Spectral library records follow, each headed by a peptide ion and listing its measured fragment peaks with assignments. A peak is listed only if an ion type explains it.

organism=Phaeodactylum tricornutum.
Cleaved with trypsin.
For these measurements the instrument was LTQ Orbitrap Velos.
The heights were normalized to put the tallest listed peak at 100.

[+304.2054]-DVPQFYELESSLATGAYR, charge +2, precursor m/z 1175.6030
112.0860 1 imm(R-NH3)
136.0750 4 imm(Y)
158.0920 2 y1-NH3
175.1190 10 y1
198.1250 1 PQ-CO internal
226.1180 10 PQ internal
305.2100 2 tag ion
321.1540 3 y2-NH3
338.1820 1 y2
373.1880 7 PQF internal
420.2370 100 b1
440.1840 3 FYE internal
466.2390 3 y4
491.3100 12 a2
519.3040 15 b2
550.2560 1 y5-NH3
567.2920 3 y5
616.3560 2 b3
638.3240 2 y6
665.2960 3 PQFYE internal
744.4200 3 b4
751.4180 2 y7
838.4450 2 y8
863.4860 1 a5
891.5000 2 b5
925.4720 8 y9
1054.5200 5 y10
1167.5959 4 y11
1168.6050 4 y11 M+1
1183.5850 2 b7
1279.6150 1 y12-NH3
1296.6410 3 y12
1459.7080 5 y13
1606.7820 3 y14
1814.8870 2 y16-NH3
1831.8879 12 y16
1930.9250 2 y17
Estimated confidence: 99%

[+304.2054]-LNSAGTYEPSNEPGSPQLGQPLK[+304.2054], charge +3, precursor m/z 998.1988
136.0760 4 imm(Y)
155.0820 4 PG internal
226.1180 20 PQ internal
242.1130 12 PGS internal
244.0930 4 NE internal
281.1240 6 PSN-H2O internal
299.1350 8 PSN internal
331.2320 4 y3²⁺
339.2030 11 PQL internal
396.2220 4 PQLG internal
418.2940 16 b1
428.1770 26 EPSN internal
451.3150 27 y1
524.2830 8 PQLGQ internal
532.3360 11 b2
580.3100 7 PGSPQL internal
592.8670 40 y8²⁺
619.3740 7 b3
627.3750 4 y9-H2O²⁺
661.4510 94 y3
690.4050 13 b4
713.4210 42 y11²⁺
747.4320 8 b5
772.4870 6 y4-NH3
789.5100 6 y4
830.4590 8 b6-H2O
846.5300 45 y5
848.4730 21 b6
927.0000 4 y15²⁺
959.6140 20 y6
993.5280 5 b7-H2O
1011.5370 22 b7
1112.5870 8 a8
1123.5510 4 b8-NH3
1140.5780 100 b8
1184.7271 43 y8
1324.6740 9 b10
1328.7880 4 y10
1425.8320 27 y11
1438.7130 7 b11
1539.7590 4 a12
1540.7500 5 a12 M+1
1550.7330 5 b12-NH3
1567.7450 40 b12
1808.8621 4 b15
Estimated confidence: 99%

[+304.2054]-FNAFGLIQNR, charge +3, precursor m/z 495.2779
158.0920 6 y1-NH3
205.0970 4 FG internal
242.1500 3 IQ internal
265.6560 3 y4²⁺
272.1350 8 y2-NH3
289.1620 8 y2
305.2100 11 tag ion
318.1810 3 FGL internal
399.2090 2 y3-H2O
400.1930 9 y3-NH3
417.2200 38 y3
424.2840 5 a1
452.2790 36 b1
513.2780 4 y4-NH3
530.3040 54 y4
538.3260 6 a2
566.3210 75 b2
609.3630 18 a3
637.3580 64 b3
643.3880 18 y5
683.3840 4 y6-NH3
700.4100 100 y6
756.4290 3 a4
784.4270 5 b4
824.4210 5 b5-NH3
841.4490 25 b5
847.4780 28 y7
918.5160 5 y8
954.5320 5 b6
Estimated confidence: 99%

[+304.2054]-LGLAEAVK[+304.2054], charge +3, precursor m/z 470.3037
102.0550 13 imm(E)
143.1180 6 GL-CO internal
171.1120 2 GL internal
173.0920 5 AE-CO internal
201.0870 15 AE internal
272.1240 2 AEA internal
275.6960 5 y2²⁺
305.2090 13 tag ion
418.2940 19 b1
451.3150 100 y1
475.3150 33 b2
550.3830 30 y2
560.4060 7 a3
588.3990 41 b3
621.4210 16 y3
631.4410 2 a4
659.4350 30 b4
750.4640 6 y4
760.4810 2 a5
788.4790 32 b5
821.4970 2 y5
859.5150 20 b6
Estimated confidence: 99%